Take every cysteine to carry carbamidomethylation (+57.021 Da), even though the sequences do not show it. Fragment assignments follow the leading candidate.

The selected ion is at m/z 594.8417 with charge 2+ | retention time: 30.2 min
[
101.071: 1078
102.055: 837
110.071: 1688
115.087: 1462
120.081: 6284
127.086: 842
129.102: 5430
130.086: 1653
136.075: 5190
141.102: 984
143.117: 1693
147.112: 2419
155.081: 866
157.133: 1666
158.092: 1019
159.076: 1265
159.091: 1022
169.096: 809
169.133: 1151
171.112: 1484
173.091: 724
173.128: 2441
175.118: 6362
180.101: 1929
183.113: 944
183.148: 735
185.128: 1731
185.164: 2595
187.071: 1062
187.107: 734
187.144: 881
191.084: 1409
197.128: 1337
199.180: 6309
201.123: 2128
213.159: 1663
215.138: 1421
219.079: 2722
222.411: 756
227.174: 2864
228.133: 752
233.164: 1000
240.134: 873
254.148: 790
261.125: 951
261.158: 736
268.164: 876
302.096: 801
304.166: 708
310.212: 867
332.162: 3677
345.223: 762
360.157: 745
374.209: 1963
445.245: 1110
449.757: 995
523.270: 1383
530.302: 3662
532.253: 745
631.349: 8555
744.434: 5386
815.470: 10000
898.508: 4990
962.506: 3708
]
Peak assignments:
y1 175.12
y3 345.22
y5 530.30
y6 631.35
y7 744.43
y8 815.47
y9 962.51
b2 227.17
b3 374.21
b4 445.25
y1-NH3 158.09
y9-CH4SO 898.51
b3-CH4SO 310.21
a2 199.18
int(LM[+15.9949]A) 332.16
Imm-Q 101.07
Match: LLM[+15.9949]ALTGQGIR (99%)
Mods: oxidation on M3
Calculated mass: 1187.6696 Da
Mass error: -0.7 ppm
Intensity explained: 46%
Bonds covered: 7 of 10
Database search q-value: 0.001
Precursor neutral mass: 1187.669 Da

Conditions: Sample conditions: organism: Homo sapiens; material: ancient dental calculus; protein fraction: insoluble (GuHCl). The digest was prepared with trypsin.